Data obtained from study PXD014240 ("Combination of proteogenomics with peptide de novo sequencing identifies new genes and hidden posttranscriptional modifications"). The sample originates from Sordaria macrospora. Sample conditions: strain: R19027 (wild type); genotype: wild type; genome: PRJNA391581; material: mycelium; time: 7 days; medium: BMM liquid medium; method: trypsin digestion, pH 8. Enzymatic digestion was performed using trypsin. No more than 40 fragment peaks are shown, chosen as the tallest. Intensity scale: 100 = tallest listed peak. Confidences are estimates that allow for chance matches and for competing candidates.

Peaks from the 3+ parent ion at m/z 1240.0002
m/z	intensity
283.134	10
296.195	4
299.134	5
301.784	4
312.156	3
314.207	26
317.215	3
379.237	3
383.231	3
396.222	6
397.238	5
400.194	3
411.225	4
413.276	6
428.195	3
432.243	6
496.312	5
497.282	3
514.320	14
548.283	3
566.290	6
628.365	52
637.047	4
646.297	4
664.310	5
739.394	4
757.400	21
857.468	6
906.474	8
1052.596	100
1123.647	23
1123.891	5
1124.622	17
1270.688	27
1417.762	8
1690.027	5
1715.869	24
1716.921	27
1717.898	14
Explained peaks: 317.215: y3; 432.243: y4; 628.365: y6; 757.400: y7; 1052.596: y10; 1123.647: y11; 1270.688: y12; 1417.762: y13; 1715.869: y16; 314.207: b3; 413.276: b4; 514.320: b5; 739.394: y7-H2O; 296.195: b3-H2O; 496.312: b5-H2O; 299.134: int. PNS; 312.156: int. PVD; 396.222: int. PGQL
Matches:
* TVLVTPGQLSTPLFYGVQTPNSFFAPVVEPVDVAK 0.90
Elemental formula: C175H269N39O50
Monoisotopic mass: 3716.9706 Da
Mass error: +2.2 ppm
Intensity explained: 70%
Backbone bonds with an ion: 12 of 34
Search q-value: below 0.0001
Protein: Uncharacterized protein (SMACR_04194, A0A8S8ZJ79)
Precursor neutral mass: 3716.979 Da
Residues whose order the peaks leave open: T1-L3, P6-T19, P20-S22, P26-V28, P30-V31, V33-K35